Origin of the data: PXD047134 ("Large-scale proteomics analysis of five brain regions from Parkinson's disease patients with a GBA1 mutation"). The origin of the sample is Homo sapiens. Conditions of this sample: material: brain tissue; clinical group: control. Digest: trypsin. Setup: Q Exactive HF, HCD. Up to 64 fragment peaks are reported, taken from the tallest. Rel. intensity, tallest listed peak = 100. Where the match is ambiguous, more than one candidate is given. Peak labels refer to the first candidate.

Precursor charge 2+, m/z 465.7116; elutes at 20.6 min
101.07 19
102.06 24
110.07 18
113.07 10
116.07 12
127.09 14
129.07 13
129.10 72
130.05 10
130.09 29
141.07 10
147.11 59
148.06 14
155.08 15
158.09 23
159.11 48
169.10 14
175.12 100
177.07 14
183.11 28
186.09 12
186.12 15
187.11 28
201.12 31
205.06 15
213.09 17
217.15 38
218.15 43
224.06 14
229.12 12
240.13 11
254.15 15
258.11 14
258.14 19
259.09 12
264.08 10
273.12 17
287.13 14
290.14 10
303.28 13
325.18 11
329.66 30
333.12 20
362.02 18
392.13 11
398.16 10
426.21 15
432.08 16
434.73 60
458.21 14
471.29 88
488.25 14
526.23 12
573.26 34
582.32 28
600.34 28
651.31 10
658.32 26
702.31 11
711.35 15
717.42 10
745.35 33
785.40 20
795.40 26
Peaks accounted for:
175.12	y1
573.26	y5
201.12	a2
102.06	a1
158.09	y1-NH3
273.12	y2-NH3
287.13	y5^2
229.12	b2
702.31	y6
290.14	y2
Peptide call: EVEPGEDR
Certainty: 95%
PTMs: none; Theoretical neutral mass: 929.4090 Da; Precursor mass error: -0.4 ppm; Share of listed intensity explained: 19%; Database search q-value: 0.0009; Source protein: N-alpha-acetyltransferase 30 (NAA30, Q147X3); Protein positions: 204-211